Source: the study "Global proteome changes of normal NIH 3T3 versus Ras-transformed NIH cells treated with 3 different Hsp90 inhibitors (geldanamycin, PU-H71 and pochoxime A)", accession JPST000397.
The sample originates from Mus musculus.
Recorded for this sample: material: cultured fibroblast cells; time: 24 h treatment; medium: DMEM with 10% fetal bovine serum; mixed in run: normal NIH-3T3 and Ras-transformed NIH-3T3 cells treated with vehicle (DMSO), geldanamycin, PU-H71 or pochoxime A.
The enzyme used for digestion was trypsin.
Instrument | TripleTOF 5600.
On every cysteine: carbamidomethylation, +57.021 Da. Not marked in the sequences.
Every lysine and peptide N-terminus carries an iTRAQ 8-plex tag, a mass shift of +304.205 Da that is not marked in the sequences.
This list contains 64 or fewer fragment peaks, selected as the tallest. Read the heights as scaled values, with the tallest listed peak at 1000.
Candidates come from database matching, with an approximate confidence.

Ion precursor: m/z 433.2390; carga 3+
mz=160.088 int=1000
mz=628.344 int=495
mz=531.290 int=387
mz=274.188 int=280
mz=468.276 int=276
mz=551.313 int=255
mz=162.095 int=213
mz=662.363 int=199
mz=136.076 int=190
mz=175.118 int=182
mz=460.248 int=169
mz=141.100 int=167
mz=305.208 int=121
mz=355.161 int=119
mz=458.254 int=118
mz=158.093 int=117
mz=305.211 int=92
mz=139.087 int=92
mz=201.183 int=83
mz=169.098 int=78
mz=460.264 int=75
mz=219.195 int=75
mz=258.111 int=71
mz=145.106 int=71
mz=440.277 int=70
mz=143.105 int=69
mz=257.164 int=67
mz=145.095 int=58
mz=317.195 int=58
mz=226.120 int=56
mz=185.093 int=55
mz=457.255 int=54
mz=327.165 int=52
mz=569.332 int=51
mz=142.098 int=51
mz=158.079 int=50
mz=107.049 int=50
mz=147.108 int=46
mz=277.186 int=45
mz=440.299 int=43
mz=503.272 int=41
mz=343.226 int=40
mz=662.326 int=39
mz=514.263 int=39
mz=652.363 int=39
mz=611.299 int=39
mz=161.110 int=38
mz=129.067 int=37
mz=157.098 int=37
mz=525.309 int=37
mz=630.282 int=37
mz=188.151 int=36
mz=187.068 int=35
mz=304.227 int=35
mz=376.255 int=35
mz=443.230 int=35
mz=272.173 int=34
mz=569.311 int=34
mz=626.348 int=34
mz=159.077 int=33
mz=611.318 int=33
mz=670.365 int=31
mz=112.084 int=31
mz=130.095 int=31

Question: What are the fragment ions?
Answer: 175.118 y_1 +R, 274.188 y_2 +V, 460.248 y_4 +GE, 531.290 y_5 +A, 628.344 y_6 +P, 468.276 b_1 +Y, 569.332 b_2 +T, 670.365 b_3 +T, 158.093 y_1-NH3, 257.164 y_2-NH3, 443.230 y_4-NH3, 514.263 y_5-NH3, 611.318 y_6-NH3, 551.313 b_2-H2O, 652.363 b_3-H2O, 440.277 a_1, 129.067 internal AG, 169.098 internal PA, 226.120 internal PAG, 327.165 internal TPAG, 355.161 internal PAGE, 136.076 Imm-Y, 305.211 tag ion

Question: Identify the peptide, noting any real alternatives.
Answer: YTTPAGEVR
Confidence: 0.99
Also possible: none close

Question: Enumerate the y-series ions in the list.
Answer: y1, y2, y4, y5 and y6.

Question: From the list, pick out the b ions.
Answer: b1, b2 and b3.

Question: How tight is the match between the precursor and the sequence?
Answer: Calculation gives m/z 433.2400, hence an error of -2.2 ppm.

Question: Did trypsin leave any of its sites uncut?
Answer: Zero missed sites.